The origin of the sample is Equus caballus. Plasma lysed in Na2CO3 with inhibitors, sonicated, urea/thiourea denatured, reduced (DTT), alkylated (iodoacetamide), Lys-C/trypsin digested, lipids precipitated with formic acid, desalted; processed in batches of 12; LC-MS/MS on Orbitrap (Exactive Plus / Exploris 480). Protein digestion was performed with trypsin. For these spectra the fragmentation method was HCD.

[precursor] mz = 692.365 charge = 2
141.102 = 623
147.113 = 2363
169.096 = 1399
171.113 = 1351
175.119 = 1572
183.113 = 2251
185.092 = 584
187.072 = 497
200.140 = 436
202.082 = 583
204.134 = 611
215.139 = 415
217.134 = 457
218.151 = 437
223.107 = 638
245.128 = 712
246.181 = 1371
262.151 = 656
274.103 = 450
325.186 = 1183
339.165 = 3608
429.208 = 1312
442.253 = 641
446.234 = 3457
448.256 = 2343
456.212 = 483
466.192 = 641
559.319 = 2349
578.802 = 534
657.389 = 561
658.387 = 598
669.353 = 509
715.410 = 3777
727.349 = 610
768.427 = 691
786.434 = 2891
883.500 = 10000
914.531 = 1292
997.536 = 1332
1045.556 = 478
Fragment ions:
883.500  y9
715.410  y7
446.234  y4
559.319  y5
175.119  y1
169.096  int. PA
171.113  b2
997.536  y10
429.208  y4-NH3
325.186  int. PAGV
262.151  y2
442.253  y9²⁺
141.102  int. PA-CO
658.387  y6
185.092  int. PS
202.082  int. SN
187.072  int. GE
274.103  int. GES
Interpretation: LGESNPAGVLPSSR
How sure: very high
Competing matches: n/a
Monoisotopic mass: 1382.7154 Da
Bond coverage: 9 of 13
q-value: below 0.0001
Source protein: Pleckstrin homology domain containing A2 (PLEKHA2, A0A9L0T7G6)
Species: Equus caballus
Neutral mass: 1382.715 Da